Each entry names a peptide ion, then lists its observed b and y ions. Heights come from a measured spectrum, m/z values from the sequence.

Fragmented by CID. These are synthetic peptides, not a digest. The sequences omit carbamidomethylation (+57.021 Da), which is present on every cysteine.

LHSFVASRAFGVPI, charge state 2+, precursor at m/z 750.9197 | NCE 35
[
532.313   100.0 y_5+
1272.685   73.1 b_12+
636.846   53.7 b_12++
685.372   46.2 b_13++
584.319   24.9 b_5+
694.378   20.1 y_13++
742.388   19.8 b_7+
229.155   17.3 y_2+
1116.595   14.4 b_10+
587.312   13.6 b_11++
385.245   13.3 y_4+
917.520   12.8 y_9+
969.526   12.4 b_9+
603.350   12.2 y_6+
485.251   12.0 b_4+
485.267   12.0 b_9++
898.489   7.0 b_8+
1250.689   6.9 y_12+
558.801   5.0 b_10++
251.150   3.9 b_2+
655.356   3.5 b_6+
1016.589   3.3 y_10+
846.483   2.7 y_8+
459.264   2.5 y_9++
1163.657   2.3 y_11+
1173.616   2.0 b_11+
338.182   1.3 b_3+
759.451   1.2 y_7+
328.223   1.2 y_3+
582.332   1.0 y_11++
380.229   0.8 y_7++
1369.738   0.4 b_13+
]

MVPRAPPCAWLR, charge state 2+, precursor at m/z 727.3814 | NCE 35
[
899.456   100.0 y_7+
705.350   96.3 y_5+
612.327   86.6 y_10++
970.493   73.0 y_8+
555.307   36.6 b_5+
484.270   34.8 b_4+
1279.644   27.8 b_11+
980.480   21.9 b_9+
802.403   14.9 y_6+
1166.560   13.2 b_10+
450.231   12.6 y_7++
909.443   12.2 b_8+
652.360   11.9 b_6+
661.861   11.4 y_11++
583.784   9.8 b_10++
640.326   9.3 b_11++
563.801   8.4 y_9++
455.225   6.6 b_8++
545.319   6.5 y_4+
375.210   4.6 b_7++
474.282   4.5 y_3+
288.203   3.7 y_2+
231.116   3.5 b_2+
490.744   3.4 b_9++
401.705   2.0 y_6++
328.169   1.7 b_3+
749.413   1.6 b_7+
1126.594   1.2 y_9+
1223.647   1.2 y_10+
1322.715   0.4 y_11+
]

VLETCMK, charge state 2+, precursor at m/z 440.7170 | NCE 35
[
668.274   100.0 y_5+
213.160   32.0 b_2+
539.232   13.9 y_4+
781.358   8.9 y_6+
342.202   4.1 b_3+
391.183   3.2 y_6++
734.321   1.3 b_6+
278.153   0.9 y_2+
147.113   0.8 y_1+
603.281   0.5 b_5+
334.641   0.5 y_5++
443.250   0.1 b_4+
270.119   0.1 y_4++
]

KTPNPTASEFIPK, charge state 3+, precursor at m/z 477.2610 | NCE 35
[
593.809   100.0 b_11++
791.430   86.7 y_7+
320.177   77.7 b_6++
720.393   62.3 y_6+
244.166   57.4 y_2+
642.335   36.3 b_12++
441.246   34.9 b_4+
504.318   26.9 y_4+
495.269   25.8 y_9++
355.695   24.0 b_7++
537.267   20.7 b_10++
396.219   20.7 y_7++
360.700   20.7 y_6++
633.361   19.9 y_5+
463.733   19.7 b_9++
399.211   16.7 b_8++
639.346   13.2 b_6+
357.250   11.9 y_3+
710.383   10.5 b_7+
600.817   8.2 y_11++
446.742   5.9 y_8++
269.653   4.8 b_5++
651.340   4.7 y_12++
230.150   3.2 b_2+
147.113   2.8 y_1+
538.298   2.1 b_5+
327.203   2.1 b_3+
892.477   1.9 y_8+
252.663   1.6 y_4++
797.415   1.4 b_8+
317.184   1.4 y_5++
552.290   0.7 y_10++
221.126   0.5 b_4++
989.530   0.2 y_9+
926.458   0.2 b_9+
1073.526   0.1 b_10+
179.128   0.1 y_3++
]

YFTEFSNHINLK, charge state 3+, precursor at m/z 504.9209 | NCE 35
[
601.812   100.0 y_10++
675.346   12.7 y_11++
311.139   11.9 b_2+
551.288   5.5 y_9++
486.767   4.5 y_8++
487.324   4.1 y_4+
413.233   1.4 y_7++
412.187   1.2 b_3+
624.383   0.4 y_5+
972.526   0.4 y_8+
683.825   0.4 b_11++
374.240   0.4 y_3+
825.458   0.4 y_7+
369.716   0.3 y_6++
541.229   0.3 b_4+
260.197   0.2 y_2+
147.113   0.1 y_1+
738.426   0.1 y_6+
513.719   0.1 b_8++
244.166   0.1 y_4++
775.330   0.1 b_6+
1101.569   0.1 y_9+
1253.559   0.1 b_10+
889.373   0.1 b_7+
]

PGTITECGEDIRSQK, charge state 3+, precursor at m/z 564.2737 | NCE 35
[
661.804   100.0 y_11++
797.380   95.9 y_14++
768.870   68.3 y_13++
316.198   45.9 y_5++
718.346   41.4 y_12++
546.759   21.5 y_9++
611.280   14.5 y_10++
1060.425   12.1 b_10+
772.854   8.8 b_14++
466.743   8.3 y_8++
256.129   7.7 b_3+
631.389   7.0 y_5+
746.416   6.9 y_6+
518.305   5.9 y_4+
369.213   5.0 b_4+
373.711   4.8 y_6++
599.304   4.2 b_6+
932.480   3.9 y_8+
470.261   2.8 b_5+
665.309   2.7 b_12++
362.203   2.2 y_3+
1092.510   1.8 y_9+
945.398   1.5 b_9+
875.458   1.1 y_7+
438.233   1.1 y_7++
708.825   0.8 b_13++
259.656   0.8 y_4++
816.356   0.8 b_8+
1322.600   0.5 y_11+
275.171   0.3 y_2+
1173.509   0.2 b_11+
1221.553   0.1 y_10+
1329.610   0.1 b_12+
]

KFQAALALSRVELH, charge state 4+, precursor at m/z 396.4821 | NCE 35
[
462.767   100.0 y_8++
519.309   99.2 y_9++
427.248   86.7 y_7++
346.542   46.6 y_9+++
546.303   44.6 b_5+
475.266   38.1 b_4+
273.655   35.3 b_5++
330.197   23.9 b_6++
370.706   22.7 y_6++
308.847   22.6 y_8+++
156.077   19.4 y_1+
365.716   18.4 b_7++
659.388   12.9 b_6+
554.827   10.5 y_10++
422.258   9.0 b_8++
285.168   5.6 y_7+++
327.190   4.4 y_5++
238.137   4.3 b_4++
404.229   3.7 b_3+
730.425   3.3 b_7+
485.609   3.3 y_13+++
269.161   2.8 y_2+
497.272   2.7 y_4+
465.774   2.2 b_9++
249.140   2.0 y_4++
590.346   1.5 y_11++
543.825   0.9 b_10++
436.586   0.8 y_12+++
202.618   0.8 b_3++
276.171   0.7 b_2+
593.359   0.5 b_11++
247.473   0.2 y_6+++
654.375   0.2 y_12++
714.422   0.2 b_13++
218.462   0.2 y_5+++
853.489   0.2 y_7+
395.908   0.1 b_11+++
653.373   0.1 y_5+
843.509   0.1 b_8+
398.203   0.1 y_3+
740.405   0.1 y_6+
135.084   0.1 y_2++
]

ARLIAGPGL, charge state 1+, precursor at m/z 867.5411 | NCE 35
[
582.372   100.0 b_6+
736.446   88.5 b_8+
525.351   81.1 b_5+
286.176   78.0 y_3+
414.235   51.7 y_5+
343.198   50.6 y_4+
454.314   43.9 b_4+
341.230   27.5 b_3+
527.319   24.0 y_6+
640.403   21.0 y_7+
796.504   13.9 y_8+
679.425   8.0 b_7+
]

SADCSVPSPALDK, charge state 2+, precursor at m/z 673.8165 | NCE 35
[
727.398   100.0 y_7+
620.234   28.8 b_6+
913.499   8.3 y_9+
826.467   8.1 y_8+
543.314   6.6 y_5+
594.782   4.3 y_11++
537.268   2.8 y_10++
521.166   2.8 b_5+
630.300   2.7 y_12++
630.346   2.7 y_6+
434.134   2.6 b_4+
1085.493   2.6 b_11+
804.319   2.5 b_8+
1073.530   2.0 y_10+
262.140   1.7 y_2+
274.103   1.4 b_3+
375.224   1.2 y_3+
1200.520   1.1 b_12+
972.409   1.1 b_10+
1188.557   0.9 y_11+
717.287   0.8 b_7+
364.203   0.3 y_7++
446.261   0.2 y_4+
457.253   0.2 y_9++
901.372   0.1 b_9+
1259.594   0.1 y_12+
]

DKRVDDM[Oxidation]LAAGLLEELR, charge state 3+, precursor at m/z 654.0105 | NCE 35
[
829.478   100.0 y_7+
900.515   86.1 y_8+
530.758   72.9 b_9++
546.288   58.1 y_4+
707.872   48.9 b_13++
566.277   48.9 b_10++
772.393   41.3 b_14++
772.456   41.3 y_6+
659.372   34.8 y_5+
499.299   29.5 b_4+
971.552   28.8 y_9+
616.339   23.4 y_11++
836.914   23.4 b_15++
594.788   23.3 b_11++
288.203   17.7 y_2+
495.240   17.4 b_8++
417.246   14.8 y_3+
893.456   14.0 b_16++
729.353   11.0 b_6+
614.326   10.8 b_5+
1060.509   6.9 b_9+
989.472   6.0 b_8+
486.280   5.7 y_9++
400.230   4.2 b_3+
858.951   4.0 y_15++
876.388   4.0 b_7+
450.761   3.7 y_8++
438.698   3.3 b_7++
1084.636   2.9 y_10+
365.180   2.6 b_6++
542.822   2.5 y_10++
330.190   2.2 y_5++
1188.568   1.8 b_11+
1131.546   1.8 b_10+
780.901   1.7 y_14++
673.853   1.7 y_12++
1301.652   1.6 b_12+
415.243   1.4 y_7++
731.366   1.3 y_13++
386.732   1.0 y_6++
1231.672   0.9 y_11+
307.666   0.7 b_5++
244.129   0.4 b_2+
209.126   0.2 y_3++
250.153   0.2 b_4++
1543.778   0.1 b_14+
1346.698   0.1 y_12+
]

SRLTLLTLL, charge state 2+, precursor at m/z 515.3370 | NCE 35
[
449.790   100.0 b_8++
785.488   32.7 b_7+
684.440   28.3 b_6+
898.572   16.6 b_8+
346.234   14.0 y_3+
245.186   12.7 y_2+
786.534   12.4 y_7+
393.248   9.1 b_7++
459.318   8.0 y_4+
571.356   7.2 b_5+
458.272   4.8 b_4+
572.402   2.9 y_5+
357.224   1.2 b_3+
244.140   0.8 b_2+
673.449   0.7 y_6+
229.640   0.1 b_4++
]